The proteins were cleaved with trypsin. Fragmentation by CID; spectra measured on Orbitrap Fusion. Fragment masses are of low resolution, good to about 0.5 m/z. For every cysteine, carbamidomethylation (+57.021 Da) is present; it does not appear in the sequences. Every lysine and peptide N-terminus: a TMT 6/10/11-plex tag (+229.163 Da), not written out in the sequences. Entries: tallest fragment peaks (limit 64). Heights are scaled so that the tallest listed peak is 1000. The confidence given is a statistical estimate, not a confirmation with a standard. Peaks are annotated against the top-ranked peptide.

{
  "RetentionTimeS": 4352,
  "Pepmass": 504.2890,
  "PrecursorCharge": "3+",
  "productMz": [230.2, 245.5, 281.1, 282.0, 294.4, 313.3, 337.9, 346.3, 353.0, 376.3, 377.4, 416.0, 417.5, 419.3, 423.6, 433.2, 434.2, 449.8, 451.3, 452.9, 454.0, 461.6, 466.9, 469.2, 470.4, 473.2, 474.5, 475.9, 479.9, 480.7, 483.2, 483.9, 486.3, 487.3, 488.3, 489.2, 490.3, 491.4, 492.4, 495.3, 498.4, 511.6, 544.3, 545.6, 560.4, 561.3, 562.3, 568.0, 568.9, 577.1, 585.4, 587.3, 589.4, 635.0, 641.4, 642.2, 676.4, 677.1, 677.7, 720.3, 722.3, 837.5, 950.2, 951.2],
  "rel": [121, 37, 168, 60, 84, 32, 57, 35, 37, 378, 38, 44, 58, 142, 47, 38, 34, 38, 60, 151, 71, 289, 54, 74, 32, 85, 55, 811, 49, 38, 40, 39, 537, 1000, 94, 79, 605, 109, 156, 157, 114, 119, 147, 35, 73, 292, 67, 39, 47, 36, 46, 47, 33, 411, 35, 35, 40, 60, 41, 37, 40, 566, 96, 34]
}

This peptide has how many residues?
Residue count: 9.

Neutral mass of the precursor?
A neutral mass of 1509.845 Da follows from (m/z − 1.00728) × 3.

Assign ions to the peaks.
376.3 [y1 +K] | 490.3 [y2 +N] | 561.3 [y3 +A] | 281.1 [y3^2+] | 337.9 [y4^2+ +I] | 722.3 [b4] | 837.5 [b5 +D] | 419.3 [b5^2+] | 475.9 [b6^2+ +I] | 511.6 [b7^2+ +A] | 473.2 [y2-NH3] | 544.3 [y3-NH3] | 498.4 [p-H2O^3+] | 377.4 [y1 13C] | 491.4 [y2 13C] | 562.3 [y3 13C]

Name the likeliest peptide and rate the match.
* YLSEDIANK (prob. 99%)

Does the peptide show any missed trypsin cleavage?
No site was missed.

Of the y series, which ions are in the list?
y1, y2, y3 and y4.

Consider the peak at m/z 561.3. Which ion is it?
m/z 561.3: y3, the last 3 residues (ANK), charge 1+.